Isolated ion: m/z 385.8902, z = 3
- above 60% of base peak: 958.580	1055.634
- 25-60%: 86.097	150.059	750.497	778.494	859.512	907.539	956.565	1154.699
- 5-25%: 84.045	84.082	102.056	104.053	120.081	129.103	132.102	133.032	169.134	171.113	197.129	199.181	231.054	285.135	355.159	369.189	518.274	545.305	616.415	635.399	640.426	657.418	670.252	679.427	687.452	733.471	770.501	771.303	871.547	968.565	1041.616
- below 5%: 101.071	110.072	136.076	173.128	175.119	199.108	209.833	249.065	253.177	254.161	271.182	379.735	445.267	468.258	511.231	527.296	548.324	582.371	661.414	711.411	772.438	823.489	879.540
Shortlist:
1) KPRVTPVEVM (confidence 0.99)
Molecular formula: C51H90N14O14S
Calculated monoisotopic mass: 1154.6482 Da
Precursor mass error: +0.5 ppm
Matched intensity: 26%
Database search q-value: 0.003
Neutral mass: 1154.649 Da
Ion assignments:
* 84.045 = imm E-H2O
* 84.082 = imm K-NH3
* 102.056 = imm E
* 104.053 = imm M
* 150.059 = y1
* 445.267 = b8-H2O++
* 582.371 = b5
* 661.414 = b6-H2O
* 679.427 = b6
* 750.497 = a7
* 778.494 = b7
* 879.540 = a8
* 907.539 = b8
Another precursor seems to contribute: RPDVAKRLSL, charge 3, m/z 385.57; its peaks: y1 132.102, b2 254.161, b3 369.189, b4 468.258, y5 616.415, y6 687.452, b7 823.489

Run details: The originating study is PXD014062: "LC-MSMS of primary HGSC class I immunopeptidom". Species of origin: Homo sapiens. The experiment did not involve protease digestion of the sample. Data were collected on Q Exactive HF.